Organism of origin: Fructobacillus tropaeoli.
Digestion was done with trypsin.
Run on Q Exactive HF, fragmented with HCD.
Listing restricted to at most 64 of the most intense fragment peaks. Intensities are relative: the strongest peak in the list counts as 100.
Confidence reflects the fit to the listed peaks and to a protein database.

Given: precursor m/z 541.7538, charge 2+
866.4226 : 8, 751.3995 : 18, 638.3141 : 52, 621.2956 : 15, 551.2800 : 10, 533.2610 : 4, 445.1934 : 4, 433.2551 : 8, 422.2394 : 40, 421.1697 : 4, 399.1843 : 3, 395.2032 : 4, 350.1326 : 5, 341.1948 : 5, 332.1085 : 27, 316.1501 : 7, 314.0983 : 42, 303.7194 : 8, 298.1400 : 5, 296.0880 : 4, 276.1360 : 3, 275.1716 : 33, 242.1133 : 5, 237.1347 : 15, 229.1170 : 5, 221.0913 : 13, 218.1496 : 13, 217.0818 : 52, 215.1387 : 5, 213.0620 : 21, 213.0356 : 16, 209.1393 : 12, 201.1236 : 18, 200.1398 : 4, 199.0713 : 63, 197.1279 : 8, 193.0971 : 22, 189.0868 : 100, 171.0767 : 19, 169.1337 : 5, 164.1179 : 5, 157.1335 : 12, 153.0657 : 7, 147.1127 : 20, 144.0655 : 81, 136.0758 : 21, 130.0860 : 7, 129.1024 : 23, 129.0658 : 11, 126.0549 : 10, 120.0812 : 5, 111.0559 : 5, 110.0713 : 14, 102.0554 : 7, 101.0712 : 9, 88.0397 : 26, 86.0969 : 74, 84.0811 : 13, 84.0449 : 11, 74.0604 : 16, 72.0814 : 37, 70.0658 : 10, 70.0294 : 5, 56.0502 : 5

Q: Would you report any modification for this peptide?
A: No, nothing to report.

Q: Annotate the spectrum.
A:
y1 147.1127
y2 218.1496
y3 275.1716
y4 422.2394
y5 551.2800
y6 638.3141
y7 751.3995
y8 866.4226
b2 217.0818
b3 332.1085
b4 445.1934
y1-18 129.1024
y1-17 130.0860
y2-18 200.1398
y2-17 201.1236
b2-18 199.0713
b3-18 314.0983
a1 88.0397
a2 189.0868
GA-28 internal 101.0712
GA internal 129.0658
DL internal 229.1170
FGA internal 276.1360
DLS-18 internal 298.1400
DLS internal 316.1501
SEFG internal 421.1697
imm(T) 74.0604
imm(E-18) 84.0449
imm(K-17) 84.0811
imm(L/I) 86.0969
imm(E) 102.0554
imm(F) 120.0812

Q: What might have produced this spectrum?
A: DTDLSEFGAK, 0.99